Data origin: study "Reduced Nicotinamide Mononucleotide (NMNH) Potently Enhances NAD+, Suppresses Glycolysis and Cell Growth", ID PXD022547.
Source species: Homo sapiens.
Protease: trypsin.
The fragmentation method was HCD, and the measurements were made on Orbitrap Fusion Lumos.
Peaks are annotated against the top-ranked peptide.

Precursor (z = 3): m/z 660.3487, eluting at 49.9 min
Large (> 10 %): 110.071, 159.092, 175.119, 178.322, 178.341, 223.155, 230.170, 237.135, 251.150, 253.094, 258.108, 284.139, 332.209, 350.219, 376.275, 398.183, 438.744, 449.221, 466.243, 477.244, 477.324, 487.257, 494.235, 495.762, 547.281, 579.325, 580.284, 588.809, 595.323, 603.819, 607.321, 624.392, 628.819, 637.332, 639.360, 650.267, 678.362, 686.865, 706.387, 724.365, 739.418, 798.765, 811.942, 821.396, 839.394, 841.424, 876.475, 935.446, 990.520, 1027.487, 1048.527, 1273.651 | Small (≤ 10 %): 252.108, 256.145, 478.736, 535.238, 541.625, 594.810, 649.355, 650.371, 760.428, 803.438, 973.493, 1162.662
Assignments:
immonium H	110.071
immonium W	159.092
int. HL-CO	223.155
tag ion	230.170
int. VH	237.135
int. HL	251.150
int. NH	252.108
int. HD	253.094
int. PW-CO	256.145
b3+	258.108
int. PW	284.139
int. VHL	350.219
y1+	376.275
int. PWN	398.183
y5++	438.744
a5+	466.243
y2+	477.324
y6-NH3++	487.257
b5+	494.235
y6++	495.762
int. PWNH	535.238
a6+	579.325
y7-NH3++	580.284
y7++	588.809
b6+	607.321
y3+	624.392
y8-NH3++	628.819
y8++	637.332
int. PWNHD	650.267
y9++	686.865
b7+	706.387
y4+	739.418
b8+	803.438
y11++	811.942
y5+	876.475
y6-NH3+	973.493
y6+	990.520
y8+	1273.651
Candidate: GAEVHLVPWNHDFTK[TMT6plex] (99%)
PTMs: a TMT 6/10/11-plex tag on K15
Theoretical neutral mass: 1978.0264 Da
Matched intensity: 74%
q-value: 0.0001
Protein: Carbamoyl-phosphate synthase [ammonia], mitochondrial (CPS1, P31327)
Taxon: Homo sapiens